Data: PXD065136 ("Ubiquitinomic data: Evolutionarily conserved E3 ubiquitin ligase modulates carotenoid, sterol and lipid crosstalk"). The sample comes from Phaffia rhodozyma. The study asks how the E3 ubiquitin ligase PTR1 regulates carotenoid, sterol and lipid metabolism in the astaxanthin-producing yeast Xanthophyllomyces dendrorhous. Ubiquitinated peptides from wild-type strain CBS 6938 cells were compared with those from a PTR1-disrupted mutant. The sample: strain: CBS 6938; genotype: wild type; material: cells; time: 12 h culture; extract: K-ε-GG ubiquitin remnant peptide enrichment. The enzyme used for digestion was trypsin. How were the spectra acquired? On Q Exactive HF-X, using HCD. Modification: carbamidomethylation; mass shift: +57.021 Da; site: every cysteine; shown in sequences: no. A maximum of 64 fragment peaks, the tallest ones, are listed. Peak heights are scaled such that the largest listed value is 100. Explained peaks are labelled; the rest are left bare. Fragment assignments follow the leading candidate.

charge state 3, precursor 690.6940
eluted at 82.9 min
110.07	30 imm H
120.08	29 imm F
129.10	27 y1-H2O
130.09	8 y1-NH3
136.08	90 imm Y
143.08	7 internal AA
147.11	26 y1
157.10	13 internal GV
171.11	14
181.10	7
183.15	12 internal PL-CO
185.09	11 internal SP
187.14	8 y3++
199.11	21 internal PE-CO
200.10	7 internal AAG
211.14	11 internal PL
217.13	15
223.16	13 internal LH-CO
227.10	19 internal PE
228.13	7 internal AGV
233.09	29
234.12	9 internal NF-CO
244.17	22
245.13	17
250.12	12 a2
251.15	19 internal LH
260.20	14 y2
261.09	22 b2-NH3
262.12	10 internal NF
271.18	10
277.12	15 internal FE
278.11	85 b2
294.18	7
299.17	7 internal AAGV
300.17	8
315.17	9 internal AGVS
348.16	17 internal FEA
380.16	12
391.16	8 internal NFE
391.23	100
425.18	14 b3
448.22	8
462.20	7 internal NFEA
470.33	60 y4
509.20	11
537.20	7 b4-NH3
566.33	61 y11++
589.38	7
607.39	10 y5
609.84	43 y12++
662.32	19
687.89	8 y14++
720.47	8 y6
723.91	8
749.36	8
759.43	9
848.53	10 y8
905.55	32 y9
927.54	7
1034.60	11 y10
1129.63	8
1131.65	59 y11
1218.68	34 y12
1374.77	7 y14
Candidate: YNFEAAGVSPEGGALHPLLK
Estimated probability: 0.99
Other possibilities: -
Modifications: none | Precursor mass error: +1.0 ppm | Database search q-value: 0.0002 | Source protein: phenylalanine--tRNA ligase (A0A0F7SWM0) | Location: 222-241 | Species: Phaffia rhodozyma | Neutral mass: 2069.060 Da